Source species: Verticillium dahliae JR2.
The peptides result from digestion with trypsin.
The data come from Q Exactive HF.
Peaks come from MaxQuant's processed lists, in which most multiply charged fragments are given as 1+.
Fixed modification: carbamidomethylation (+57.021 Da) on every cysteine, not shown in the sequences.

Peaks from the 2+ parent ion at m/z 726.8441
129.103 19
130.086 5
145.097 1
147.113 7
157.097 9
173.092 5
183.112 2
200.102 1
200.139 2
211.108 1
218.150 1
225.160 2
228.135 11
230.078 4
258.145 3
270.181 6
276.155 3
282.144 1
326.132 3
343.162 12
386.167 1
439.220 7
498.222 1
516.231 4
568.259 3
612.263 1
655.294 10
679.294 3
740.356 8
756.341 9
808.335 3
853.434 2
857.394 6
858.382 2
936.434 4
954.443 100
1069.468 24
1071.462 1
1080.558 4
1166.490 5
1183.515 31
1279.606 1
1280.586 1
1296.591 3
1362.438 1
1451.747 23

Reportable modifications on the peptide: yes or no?
No modifications to list.

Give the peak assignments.
147.11 (y1); 276.16 (y2); 439.22 (y3); 568.26 (y4); 655.29 (y5); 756.34 (y6); 857.39 (y7); 954.44 (y8); 1069.47 (y9); 1183.52 (y10); 1296.59 (y11); 157.10 (b2); 270.18 (b3); 130.09 (y1-NH3); 258.15 (y2-H2O); 936.43 (y8-H2O); 1166.49 (y10-NH3); 129.10 (a2); 200.14 (internal IN-CO); 228.14 (internal IN); 230.08 (internal ND); 343.16 (internal IND); 516.23 (internal PTTSE); 679.29 (internal PTTSEY)

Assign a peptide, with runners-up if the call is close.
{"GVINDPTTSEYEK": 0.99}

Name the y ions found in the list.
y1, y2, y3, y4, y5, y6, y7, y8, y9, y10 and y11.